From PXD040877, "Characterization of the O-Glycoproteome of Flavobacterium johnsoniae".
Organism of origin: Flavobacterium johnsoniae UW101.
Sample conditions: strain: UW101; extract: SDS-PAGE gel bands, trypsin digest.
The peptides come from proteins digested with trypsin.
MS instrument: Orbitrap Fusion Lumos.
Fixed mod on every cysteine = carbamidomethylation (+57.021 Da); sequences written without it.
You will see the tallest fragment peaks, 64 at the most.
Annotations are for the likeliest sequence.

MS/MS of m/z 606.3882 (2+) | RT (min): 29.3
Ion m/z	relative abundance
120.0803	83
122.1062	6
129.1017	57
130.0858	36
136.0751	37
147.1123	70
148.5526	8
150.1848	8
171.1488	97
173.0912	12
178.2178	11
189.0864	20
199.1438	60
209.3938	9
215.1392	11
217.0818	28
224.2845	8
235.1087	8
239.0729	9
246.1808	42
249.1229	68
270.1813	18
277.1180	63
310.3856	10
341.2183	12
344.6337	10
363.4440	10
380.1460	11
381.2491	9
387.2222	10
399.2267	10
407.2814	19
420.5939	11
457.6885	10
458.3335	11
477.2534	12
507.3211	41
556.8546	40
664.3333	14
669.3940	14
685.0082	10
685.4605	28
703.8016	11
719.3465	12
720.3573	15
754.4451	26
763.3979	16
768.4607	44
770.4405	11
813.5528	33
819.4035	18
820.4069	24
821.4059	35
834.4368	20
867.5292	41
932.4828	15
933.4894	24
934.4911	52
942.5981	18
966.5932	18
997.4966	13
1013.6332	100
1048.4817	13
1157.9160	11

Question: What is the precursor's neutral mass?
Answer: M = (m/z − 1.00728) × 2 = 1210.762 Da.

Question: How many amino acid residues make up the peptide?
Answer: 11 residues in total.

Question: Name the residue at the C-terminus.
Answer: K, that is, lysine.

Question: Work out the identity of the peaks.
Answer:
129.1017,y1-H2O
130.0858,y1-NH3
147.1123,y1
171.1488,a2
199.1438,b2
246.1808,y2
270.1813,b3
341.2183,internal NLL
399.2267,b4
407.2814,y7^2
458.3335,y4
507.3211,y9^2
556.8546,y10^2
685.4605,y6
754.4451,b7
813.5528,y7
867.5292,b8
942.5981,y8
966.5932,b9
1013.6332,y9

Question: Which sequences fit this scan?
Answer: VVAEKNLLVVK (0.99)
Another precursor seems to contribute: SEYAVQLM(+15.99)EK, charge 2, m/z 607.29; its peaks: b2 217.0818, b3 380.1460, y5 664.3333, y6 763.3979, y7 834.4368, y8 997.4966